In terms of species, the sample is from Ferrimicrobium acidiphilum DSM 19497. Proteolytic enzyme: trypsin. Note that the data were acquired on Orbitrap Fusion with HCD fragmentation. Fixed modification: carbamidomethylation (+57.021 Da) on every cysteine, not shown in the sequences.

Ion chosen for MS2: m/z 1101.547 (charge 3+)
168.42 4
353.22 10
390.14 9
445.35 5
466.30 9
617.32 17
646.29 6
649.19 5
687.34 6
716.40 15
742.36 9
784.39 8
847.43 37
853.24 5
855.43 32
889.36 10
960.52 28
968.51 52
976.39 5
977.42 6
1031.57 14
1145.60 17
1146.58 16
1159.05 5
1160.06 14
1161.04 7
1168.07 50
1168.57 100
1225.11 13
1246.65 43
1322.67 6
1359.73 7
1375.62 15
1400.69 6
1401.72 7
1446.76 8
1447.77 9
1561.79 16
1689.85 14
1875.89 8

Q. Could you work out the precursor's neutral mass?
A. 3301.619 Da, i.e. (m/z − 1.00728) × 3.

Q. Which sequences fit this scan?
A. EMELPALAIPEAYGGAGADSITNAIMVEELAR (98%)

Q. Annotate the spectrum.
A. {"y5": 617.32, "y6 +V": 716.40, "y7 +M": 847.43, "y8 +I": 960.52, "y10 +NA": 1145.60, "y11 +T": 1246.65, "y12 +I": 1359.73, "y13 +S": 1446.76, "y14 +D": 1561.79, "y16 +GA": 1689.85, "y23(2+)": 1168.07, "b3 +EME": 390.14, "b7": 784.39, "b8 +A": 855.43, "b9 +I": 968.51, "y23-18(2+)": 1159.05, "int PALA": 353.22, "int PALAI": 466.30, "y23(2+) isotope": 1168.57, "y13 isotope": 1447.77}

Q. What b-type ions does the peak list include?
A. b3, b7, b8 and b9.